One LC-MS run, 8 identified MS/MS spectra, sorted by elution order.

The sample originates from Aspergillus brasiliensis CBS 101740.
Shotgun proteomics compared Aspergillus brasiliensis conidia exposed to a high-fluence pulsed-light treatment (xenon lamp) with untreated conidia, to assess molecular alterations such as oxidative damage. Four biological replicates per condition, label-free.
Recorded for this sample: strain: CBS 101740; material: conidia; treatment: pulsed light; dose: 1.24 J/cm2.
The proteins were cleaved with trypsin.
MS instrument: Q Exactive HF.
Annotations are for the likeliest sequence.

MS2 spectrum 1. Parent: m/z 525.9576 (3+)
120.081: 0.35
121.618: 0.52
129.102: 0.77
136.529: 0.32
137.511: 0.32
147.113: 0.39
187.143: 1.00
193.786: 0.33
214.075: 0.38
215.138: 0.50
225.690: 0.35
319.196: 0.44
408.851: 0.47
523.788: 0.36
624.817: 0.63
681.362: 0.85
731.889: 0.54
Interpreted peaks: {"y1 +K": 147.113, "y3 +TA": 319.196, "y9^2": 523.788, "y11^2 +SD": 624.817, "y12^2 +I": 681.362, "y13^2 +T": 731.889, "b2 +LT": 215.138, "y1-18": 129.102, "a2": 187.143}
Suggested sequence: LTISDEDKQKVTAK
Probability: 90%
Modifications: none; Mass error: -0.4 ppm; Share of listed intensity explained: 64%; Taxon: Aspergillus brasiliensis; Measured neutral mass: 1574.851 Da

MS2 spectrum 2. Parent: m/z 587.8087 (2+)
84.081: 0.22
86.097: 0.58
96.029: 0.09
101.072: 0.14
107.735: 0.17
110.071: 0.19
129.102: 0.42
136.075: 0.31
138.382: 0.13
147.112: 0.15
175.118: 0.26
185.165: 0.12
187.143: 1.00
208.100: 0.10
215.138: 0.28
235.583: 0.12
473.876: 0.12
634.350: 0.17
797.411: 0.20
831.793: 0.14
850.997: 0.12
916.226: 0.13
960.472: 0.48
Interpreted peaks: {"y1 +R": 175.118, "y6": 634.350, "y7 +Y": 797.411, "y8 +Y": 960.472, "b2 +TI": 215.138, "a2": 187.143, "imm(L/I)": 86.097, "imm(Y)": 136.075}
Suggested sequence: TIYYTSSLAR
Probability: 90%
Modifications: none; Mass error: -0.1 ppm; Share of listed intensity explained: 58%; Taxon: Aspergillus brasiliensis; Measured neutral mass: 1173.603 Da

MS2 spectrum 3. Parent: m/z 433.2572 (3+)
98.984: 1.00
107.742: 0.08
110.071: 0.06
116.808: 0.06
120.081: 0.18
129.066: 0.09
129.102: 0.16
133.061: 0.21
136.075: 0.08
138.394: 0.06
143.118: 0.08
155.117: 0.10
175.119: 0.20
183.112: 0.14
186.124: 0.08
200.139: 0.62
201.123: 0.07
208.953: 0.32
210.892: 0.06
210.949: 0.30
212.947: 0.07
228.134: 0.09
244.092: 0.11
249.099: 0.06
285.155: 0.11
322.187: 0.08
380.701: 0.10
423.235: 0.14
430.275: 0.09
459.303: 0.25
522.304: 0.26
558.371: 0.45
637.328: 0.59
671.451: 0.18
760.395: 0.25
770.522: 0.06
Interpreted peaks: {"y4": 459.303, "y5 +V": 558.371, "y6 +I": 671.451, "y7 +V": 770.522, "b2 +DQ": 244.092, "y1-18": 129.102}
Suggested sequence: DQGLNVIVGVRK
Probability: 90%
Modifications: none; Mass error: -1.2 ppm; Share of listed intensity explained: 18%; Taxon: Aspergillus brasiliensis; Measured neutral mass: 1296.750 Da

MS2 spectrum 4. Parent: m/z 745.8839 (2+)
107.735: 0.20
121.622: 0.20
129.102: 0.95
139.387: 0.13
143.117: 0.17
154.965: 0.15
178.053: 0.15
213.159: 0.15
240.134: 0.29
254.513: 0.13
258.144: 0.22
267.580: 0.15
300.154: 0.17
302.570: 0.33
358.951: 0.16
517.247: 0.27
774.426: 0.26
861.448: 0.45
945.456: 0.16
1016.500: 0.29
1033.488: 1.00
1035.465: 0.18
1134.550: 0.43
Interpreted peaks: {"y7": 774.426, "y8 +S": 861.448, "y11 +SAD": 1134.550, "b3 +VAS": 258.144, "b3-18": 240.134, "a2": 143.117}
Suggested sequence: VASVSADSPGFLANR
Probability: 90%
Modifications: none; Mass error: +0.5 ppm; Share of listed intensity explained: 28%; Taxon: Aspergillus brasiliensis; Measured neutral mass: 1489.753 Da

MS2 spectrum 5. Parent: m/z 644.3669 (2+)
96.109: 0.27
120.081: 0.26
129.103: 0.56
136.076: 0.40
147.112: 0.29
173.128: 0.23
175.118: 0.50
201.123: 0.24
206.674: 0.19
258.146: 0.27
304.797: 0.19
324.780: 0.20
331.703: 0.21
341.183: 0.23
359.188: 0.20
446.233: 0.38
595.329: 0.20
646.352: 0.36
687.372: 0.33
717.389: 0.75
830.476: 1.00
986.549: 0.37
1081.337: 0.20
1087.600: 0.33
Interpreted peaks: {"y1 +R": 175.118, "y4 +PSS": 446.233, "y6 +SL": 646.352, "y7 +A": 717.389, "y8 +L": 830.476, "y10 +GV": 986.549, "y11 +T": 1087.600, "b2 +VT": 201.123, "b4 +TG": 359.188, "b4-18": 341.183, "a2": 173.128, "int TGV": 258.146}
Suggested sequence: VTTGVLASLPSSR
Probability: 99%
Modifications: none; Mass error: -0.1 ppm; Share of listed intensity explained: 60%; Taxon: Aspergillus brasiliensis; Measured neutral mass: 1286.719 Da

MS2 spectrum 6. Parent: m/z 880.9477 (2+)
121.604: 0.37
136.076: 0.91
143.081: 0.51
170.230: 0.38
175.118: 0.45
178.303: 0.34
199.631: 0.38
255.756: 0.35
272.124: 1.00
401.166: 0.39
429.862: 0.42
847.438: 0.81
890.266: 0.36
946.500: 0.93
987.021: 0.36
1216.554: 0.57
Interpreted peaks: {"y1 +R": 175.118, "y7": 847.438, "y8 +V": 946.500, "b2 +AA": 143.081, "b3 +E": 272.124}
Suggested sequence: AAEVESEVVNQLM(ox)GLR
Probability: 90%
Modifications: oxidation on M13; Mass error: +1.9 ppm; Share of listed intensity explained: 43%; Taxon: Aspergillus brasiliensis; Measured neutral mass: 1759.881 Da

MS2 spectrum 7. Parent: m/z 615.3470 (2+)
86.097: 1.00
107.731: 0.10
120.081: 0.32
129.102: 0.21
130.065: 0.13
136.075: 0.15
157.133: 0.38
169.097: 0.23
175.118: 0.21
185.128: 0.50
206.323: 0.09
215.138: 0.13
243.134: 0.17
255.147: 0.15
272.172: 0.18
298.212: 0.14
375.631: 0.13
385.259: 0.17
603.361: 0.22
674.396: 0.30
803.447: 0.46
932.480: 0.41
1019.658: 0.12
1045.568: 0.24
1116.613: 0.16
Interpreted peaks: {"y1 +R": 175.118, "y2 +P": 272.172, "y3 +L": 385.259, "y5 +FA": 603.361, "y6 +A": 674.396, "y7 +E": 803.447, "y8 +E": 932.480, "y9 +L": 1045.568, "y10 +A": 1116.613, "b2 +IA": 185.128, "b3 +L": 298.212, "y2-17": 255.147, "a2": 157.133, "int LE-28": 215.138, "int LE": 243.134, "imm(L/I)": 86.097, "imm(F)": 120.081}
Suggested sequence: IALEEAFALPR
Probability: 99%
Modifications: none; Mass error: -1.7 ppm; Share of listed intensity explained: 82%; Taxon: Aspergillus brasiliensis; Measured neutral mass: 1228.679 Da

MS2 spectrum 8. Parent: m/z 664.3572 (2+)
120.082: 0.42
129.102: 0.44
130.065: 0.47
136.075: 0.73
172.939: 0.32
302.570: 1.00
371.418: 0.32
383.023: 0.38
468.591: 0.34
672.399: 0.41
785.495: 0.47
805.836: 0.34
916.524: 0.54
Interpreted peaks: {"y6": 672.399, "y7 +I": 785.495, "y8 +M": 916.524}
Suggested sequence: DPGAAMILAELAR
Probability: 90%
Modifications: none; Mass error: +2.5 ppm; Share of listed intensity explained: 23%; Taxon: Aspergillus brasiliensis; Measured neutral mass: 1326.700 Da